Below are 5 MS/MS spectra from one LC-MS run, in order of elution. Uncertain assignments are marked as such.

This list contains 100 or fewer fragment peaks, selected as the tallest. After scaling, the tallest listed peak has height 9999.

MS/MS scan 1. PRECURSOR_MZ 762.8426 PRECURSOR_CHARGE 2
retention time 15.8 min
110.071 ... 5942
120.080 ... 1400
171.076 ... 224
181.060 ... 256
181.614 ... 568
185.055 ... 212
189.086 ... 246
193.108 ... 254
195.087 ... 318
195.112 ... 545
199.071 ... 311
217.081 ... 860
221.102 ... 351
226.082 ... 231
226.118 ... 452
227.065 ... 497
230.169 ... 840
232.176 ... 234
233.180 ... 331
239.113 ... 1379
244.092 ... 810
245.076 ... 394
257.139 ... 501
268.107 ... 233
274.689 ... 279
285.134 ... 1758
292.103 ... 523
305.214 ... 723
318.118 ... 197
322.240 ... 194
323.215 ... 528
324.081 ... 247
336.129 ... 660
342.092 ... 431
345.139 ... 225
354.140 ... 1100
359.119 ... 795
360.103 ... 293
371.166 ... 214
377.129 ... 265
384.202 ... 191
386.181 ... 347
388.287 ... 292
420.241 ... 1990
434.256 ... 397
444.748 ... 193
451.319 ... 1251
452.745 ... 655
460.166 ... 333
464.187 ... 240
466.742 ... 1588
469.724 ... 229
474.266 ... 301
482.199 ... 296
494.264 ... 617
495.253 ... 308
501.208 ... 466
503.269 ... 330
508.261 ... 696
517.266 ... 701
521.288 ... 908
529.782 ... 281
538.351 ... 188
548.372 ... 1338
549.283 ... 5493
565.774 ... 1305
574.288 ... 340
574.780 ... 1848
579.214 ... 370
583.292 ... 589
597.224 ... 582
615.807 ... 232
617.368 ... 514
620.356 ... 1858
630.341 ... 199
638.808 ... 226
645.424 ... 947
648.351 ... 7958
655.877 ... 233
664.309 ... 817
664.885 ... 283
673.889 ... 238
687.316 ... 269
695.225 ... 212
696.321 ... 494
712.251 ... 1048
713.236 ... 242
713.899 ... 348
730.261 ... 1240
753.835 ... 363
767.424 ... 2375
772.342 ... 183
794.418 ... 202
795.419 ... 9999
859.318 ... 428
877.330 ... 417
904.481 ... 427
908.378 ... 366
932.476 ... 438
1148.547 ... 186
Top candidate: [TMTpro]-DEVFHTDQDD (prob. 0.99)
Monoisotopic mass: 1523.6701 Da; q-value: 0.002; Measured neutral mass: 1523.671 Da
Fragment annotation: b4 (795.419); b3 (648.351); imm(H) (110.071); b2 (549.283); a4 (767.424); b1 (420.241); a3 (620.356); b7^2 (574.780); int. FH (285.134); b5^2 (466.742); imm(F) (120.080); int. HT (239.113); b7-18^2 (565.774); y6 (730.261); int. HTD (354.140); y6-18 (712.251); a2 (521.288); int. TD (217.081); int. DQ (244.092); y3-18 (359.119); intact tag (305.214); b6^2 (517.266); b6-18^2 (508.261); int. HTD-18 (336.129); int. FH-28 (257.139); b9^2 (696.321); int. FHTD (501.208); b5 (932.476); y7-18 (859.318); a5 (904.481); y7 (877.330); prec-18^2 (753.835); int. HT-18 (221.102); int. FHT (386.181); int. TDQD (460.166); int. TD-18 (199.071); int. HTDQ (482.199); y3-17 (360.103); b9-18^2 (687.316); y3 (377.129); int. TD-28 (189.086); y6-17 (713.236); b8^2 (638.808); int. TDQ (345.139); b3-18 (630.341); int. VFH (384.202); b7 (1148.547)

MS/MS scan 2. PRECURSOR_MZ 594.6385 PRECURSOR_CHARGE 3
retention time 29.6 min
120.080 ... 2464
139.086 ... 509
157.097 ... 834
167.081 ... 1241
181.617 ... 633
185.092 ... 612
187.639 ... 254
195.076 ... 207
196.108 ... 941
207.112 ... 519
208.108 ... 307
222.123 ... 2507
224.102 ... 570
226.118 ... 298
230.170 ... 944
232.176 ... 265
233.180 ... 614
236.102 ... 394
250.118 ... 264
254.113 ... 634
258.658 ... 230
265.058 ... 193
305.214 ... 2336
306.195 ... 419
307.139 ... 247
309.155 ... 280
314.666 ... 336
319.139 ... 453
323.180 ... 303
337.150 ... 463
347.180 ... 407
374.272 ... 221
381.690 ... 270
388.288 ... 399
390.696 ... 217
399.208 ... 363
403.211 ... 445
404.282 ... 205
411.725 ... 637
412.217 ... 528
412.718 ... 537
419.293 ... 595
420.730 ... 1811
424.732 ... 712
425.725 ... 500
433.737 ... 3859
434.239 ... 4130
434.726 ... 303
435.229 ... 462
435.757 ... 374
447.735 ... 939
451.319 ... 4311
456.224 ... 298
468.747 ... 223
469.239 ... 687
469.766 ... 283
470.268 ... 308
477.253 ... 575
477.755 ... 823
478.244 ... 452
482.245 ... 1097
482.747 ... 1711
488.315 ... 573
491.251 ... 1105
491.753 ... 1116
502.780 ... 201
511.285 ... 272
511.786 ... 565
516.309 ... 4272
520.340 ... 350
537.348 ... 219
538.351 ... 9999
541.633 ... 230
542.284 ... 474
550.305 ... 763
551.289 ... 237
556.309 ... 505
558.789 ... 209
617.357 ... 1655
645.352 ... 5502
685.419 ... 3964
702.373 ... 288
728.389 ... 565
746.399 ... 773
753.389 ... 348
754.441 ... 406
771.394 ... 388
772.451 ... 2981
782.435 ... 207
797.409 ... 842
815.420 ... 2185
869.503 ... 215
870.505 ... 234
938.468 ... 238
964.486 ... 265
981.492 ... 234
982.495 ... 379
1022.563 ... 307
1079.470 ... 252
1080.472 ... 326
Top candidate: [TMTpro]-PNETS[Phospho]PSFSK[TMTpro] (prob. 0.99)
Monoisotopic mass: 1780.8894 Da; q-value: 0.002; Measured neutral mass: 1780.894 Da
Fragment annotation: y2 (538.351); b3 (645.352); y1 (451.319); b2 (516.309); y3 (685.419); y4 (772.451); imm(F) (120.080); intact tag (305.214); b5-98 (815.420); a3 (617.357); int. PS-18 (167.081); int. PS-28 (157.097); b4 (746.399); int. PS (185.092); a2 (488.315); b4-18 (728.389); y4-18 (754.441); y2-18 (520.340); b7-18 iso1 (1080.472); y6-98^2 iso1 (470.268); y6-98^2 (469.766); b7-18 (1079.470); y5 iso1 (870.505); a1 (374.272); y5 (869.503); int. S[Phospho]P (265.058)

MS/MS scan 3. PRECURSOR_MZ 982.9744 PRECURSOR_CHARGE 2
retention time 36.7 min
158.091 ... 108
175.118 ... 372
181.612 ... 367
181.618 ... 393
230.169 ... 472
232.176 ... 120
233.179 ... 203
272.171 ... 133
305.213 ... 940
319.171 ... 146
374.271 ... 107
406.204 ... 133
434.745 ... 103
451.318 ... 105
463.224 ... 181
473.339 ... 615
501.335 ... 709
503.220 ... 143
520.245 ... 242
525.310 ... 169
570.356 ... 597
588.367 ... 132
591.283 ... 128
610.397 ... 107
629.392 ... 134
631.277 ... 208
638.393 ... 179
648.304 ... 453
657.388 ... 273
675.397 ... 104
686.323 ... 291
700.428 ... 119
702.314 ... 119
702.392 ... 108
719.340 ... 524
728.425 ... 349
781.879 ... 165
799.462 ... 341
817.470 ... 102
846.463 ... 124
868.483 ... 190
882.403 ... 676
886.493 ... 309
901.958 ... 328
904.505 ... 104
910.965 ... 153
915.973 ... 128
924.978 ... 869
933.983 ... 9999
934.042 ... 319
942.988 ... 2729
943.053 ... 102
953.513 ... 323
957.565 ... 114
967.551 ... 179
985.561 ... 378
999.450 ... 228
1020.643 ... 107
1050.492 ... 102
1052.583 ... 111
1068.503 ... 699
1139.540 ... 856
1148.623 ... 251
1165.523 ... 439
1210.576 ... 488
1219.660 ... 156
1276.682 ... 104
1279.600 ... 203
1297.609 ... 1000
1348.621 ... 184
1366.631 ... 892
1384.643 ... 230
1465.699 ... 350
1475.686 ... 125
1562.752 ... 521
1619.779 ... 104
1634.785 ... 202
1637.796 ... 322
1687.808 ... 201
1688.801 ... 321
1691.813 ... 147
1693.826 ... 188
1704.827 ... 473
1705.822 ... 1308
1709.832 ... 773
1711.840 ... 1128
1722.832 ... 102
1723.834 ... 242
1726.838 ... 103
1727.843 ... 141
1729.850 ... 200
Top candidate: [TMTpro]-PVS[Phospho]SAASVYAGAGGSGSR (prob. 0.70) / [TMTpro]-PVSS[Phospho]AASVYAGAGGSGSR (prob. 0.25)
Measured neutral mass: 1963.934 Da
Fragment annotation (top candidate): prec-98^2 (933.983); y15 (1297.609); intact tag (305.213); y16-98 (1366.631); y13 (1139.540); b2 (501.335); y12 (1068.503); y10 (882.403); a2 (473.339); b3-98 (570.356); y9 (719.340); y14 (1210.576); y8 (648.304); b8-98 (985.561); y1 (175.118); y17-98 (1465.699); b5-98 (728.425); b6-98 (799.462); b7-98 (886.493); b4-98 (657.388); b9-98 (1148.623); y6 (520.245); y8-17 (631.277); y15-18 (1279.600); y5 (463.224); b10-98 (1219.660); y3 (319.171); y6-17 (503.220); y4 (406.204); y7 (591.283); y9-17 (702.314); y1-17 (158.091); a1 (374.271); b11-98 (1276.682); y12-18 (1050.492)

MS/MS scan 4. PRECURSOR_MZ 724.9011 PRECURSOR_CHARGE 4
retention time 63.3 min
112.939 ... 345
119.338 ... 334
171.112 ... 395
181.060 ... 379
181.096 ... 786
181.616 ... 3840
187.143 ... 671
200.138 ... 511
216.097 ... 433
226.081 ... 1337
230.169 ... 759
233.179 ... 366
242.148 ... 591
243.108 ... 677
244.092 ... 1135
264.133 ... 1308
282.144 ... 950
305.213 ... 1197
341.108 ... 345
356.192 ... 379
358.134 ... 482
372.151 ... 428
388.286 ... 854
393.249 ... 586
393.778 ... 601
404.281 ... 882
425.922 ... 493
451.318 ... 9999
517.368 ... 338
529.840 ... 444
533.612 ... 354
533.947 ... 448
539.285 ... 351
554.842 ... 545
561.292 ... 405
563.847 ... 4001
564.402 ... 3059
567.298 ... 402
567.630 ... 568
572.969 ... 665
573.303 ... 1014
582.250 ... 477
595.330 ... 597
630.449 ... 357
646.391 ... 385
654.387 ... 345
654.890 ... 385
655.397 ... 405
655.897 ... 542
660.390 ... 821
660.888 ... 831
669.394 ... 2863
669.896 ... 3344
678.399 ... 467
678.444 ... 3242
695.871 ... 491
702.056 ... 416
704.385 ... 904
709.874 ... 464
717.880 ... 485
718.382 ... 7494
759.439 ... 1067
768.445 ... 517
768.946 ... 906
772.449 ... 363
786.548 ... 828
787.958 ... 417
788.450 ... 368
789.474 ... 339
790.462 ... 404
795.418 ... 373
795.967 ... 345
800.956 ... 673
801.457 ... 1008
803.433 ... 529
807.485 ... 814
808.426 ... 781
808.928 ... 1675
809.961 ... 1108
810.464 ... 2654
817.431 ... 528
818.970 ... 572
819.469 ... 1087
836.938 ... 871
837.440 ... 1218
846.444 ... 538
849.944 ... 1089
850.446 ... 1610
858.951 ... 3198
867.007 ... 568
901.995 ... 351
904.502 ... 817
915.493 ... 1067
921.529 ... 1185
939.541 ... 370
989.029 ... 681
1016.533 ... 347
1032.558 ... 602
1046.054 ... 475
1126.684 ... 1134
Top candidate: [TMTpro]-VILRPSSS[Phospho]PNPTTIQNENLK[TMTpro] (prob. 0.75) / [TMTpro]-VILRPSS[Phospho]SPNPTTIQNENLK[TMTpro] (prob. 0.15) / [TMTpro]-VILRPS[Phospho]SSPNPTTIQNENLK[TMTpro] (prob. 0.05)
Measured neutral mass: 2895.575 Da
Fragment annotation (top candidate): y1 (451.318); b10^2 (718.382); b8-98^2 (563.847); b10-98^2 iso1 (669.896); y3 (678.444); b13-18^2 (858.951); y2 (564.402); b10-98^2 (669.394); int. NE-18 (226.081); intact tag (305.213); y5 (921.529); int. NE (244.092); b8-98 (1126.684); b13-98^2 iso1 (819.469); b14-18^2 (915.493); b12-98^2 iso1 (768.946); b1 (404.281); b4 (786.548); y5-17 (904.502); y4 (807.485); b12-18^2 (808.426); int. QN (243.108); y6-17 (1032.558); b4^2 (393.778); int. IQ (242.148); b13-98^2 (818.970); b12^2 (817.431); b12-98^2 (768.445); int. NEN (358.134); b10-17^2 (709.874); int. NE-28 (216.097); int. QNE (372.151); y4-17 (790.462); int. IQN (356.192); b15-98^2 (939.541); b3 (630.449); y4-18 (789.474); b2 (517.368)

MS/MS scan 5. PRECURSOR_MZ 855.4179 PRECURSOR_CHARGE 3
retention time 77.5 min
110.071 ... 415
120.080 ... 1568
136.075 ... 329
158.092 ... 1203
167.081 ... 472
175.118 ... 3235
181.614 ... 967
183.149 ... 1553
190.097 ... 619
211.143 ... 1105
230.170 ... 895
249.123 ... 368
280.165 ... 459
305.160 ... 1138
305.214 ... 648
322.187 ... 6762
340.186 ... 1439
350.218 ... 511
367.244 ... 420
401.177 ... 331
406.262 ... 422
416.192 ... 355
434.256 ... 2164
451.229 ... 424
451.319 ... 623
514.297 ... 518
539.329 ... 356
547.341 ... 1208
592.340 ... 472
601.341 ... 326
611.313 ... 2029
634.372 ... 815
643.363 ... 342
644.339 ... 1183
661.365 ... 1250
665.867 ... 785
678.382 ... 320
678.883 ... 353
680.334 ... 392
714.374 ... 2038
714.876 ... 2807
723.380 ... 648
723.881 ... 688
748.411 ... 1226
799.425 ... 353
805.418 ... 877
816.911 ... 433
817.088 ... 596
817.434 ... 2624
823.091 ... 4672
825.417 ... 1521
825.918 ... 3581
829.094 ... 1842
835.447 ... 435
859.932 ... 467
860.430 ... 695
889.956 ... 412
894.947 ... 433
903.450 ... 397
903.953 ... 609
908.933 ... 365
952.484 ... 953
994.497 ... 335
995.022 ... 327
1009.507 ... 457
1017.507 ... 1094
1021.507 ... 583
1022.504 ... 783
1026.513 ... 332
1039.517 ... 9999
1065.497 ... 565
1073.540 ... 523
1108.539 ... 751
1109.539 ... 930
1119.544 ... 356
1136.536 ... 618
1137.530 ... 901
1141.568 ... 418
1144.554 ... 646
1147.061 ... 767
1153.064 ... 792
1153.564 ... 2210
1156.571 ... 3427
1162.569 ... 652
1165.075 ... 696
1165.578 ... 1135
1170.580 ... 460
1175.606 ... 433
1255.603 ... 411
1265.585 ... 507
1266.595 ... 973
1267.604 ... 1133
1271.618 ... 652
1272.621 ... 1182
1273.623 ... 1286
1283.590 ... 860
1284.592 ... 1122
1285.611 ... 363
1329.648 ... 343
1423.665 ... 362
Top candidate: [TMTpro]-ELSNSPLREN[Deamidated]S[Phospho]FGSPLEFR (prob. 0.90)
Monoisotopic mass: 2563.2280 Da; Measured neutral mass: 2563.232 Da
Fragment annotation: y2 (322.187); y1 (175.118); b10-18^2 iso1 (714.876); b5-18 (817.434); b1 (434.256); b10-18^2 (714.374); int. PLREN[Deamidated] (611.313); imm(F) (120.080); int. PLE (340.186); y5 (661.365); b4 (748.411); b2 (547.341); y1-17 (158.092); y5-17 (644.339); y2-17 (305.160); y8 (952.484); y7 (805.418); b3 (634.372); b9^2 (665.867); b13-98^2 iso1 (860.430); b10^2 iso1 (723.881); intact tag (305.214); b10^2 (723.380); y10-98 (1136.536); b14-98^2 iso1 (903.953); y9-98 (1021.507); y11-98 (1265.585); b8-18^2 (592.340); b13-98^2 (859.932); b5 (835.447); y3 (451.229); a1 (406.262); int. PLR (367.244); b14-98^2 (903.450); int. REN[Deamidated] (401.177); b8^2 (601.341)

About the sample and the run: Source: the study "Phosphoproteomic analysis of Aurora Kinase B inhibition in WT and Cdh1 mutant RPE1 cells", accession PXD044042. Sample source (organism): Homo sapiens. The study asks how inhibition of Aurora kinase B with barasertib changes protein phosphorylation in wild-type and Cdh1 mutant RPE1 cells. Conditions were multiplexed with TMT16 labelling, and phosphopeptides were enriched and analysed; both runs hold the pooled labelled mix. Sample details: strain: RPE1; material: cells; tmt mix: wild type and Cdh1 mutant, barasertib and untreated. The digesting enzyme was trypsin. Spectra were acquired by HCD fragmentation; the instrument was Orbitrap Eclipse.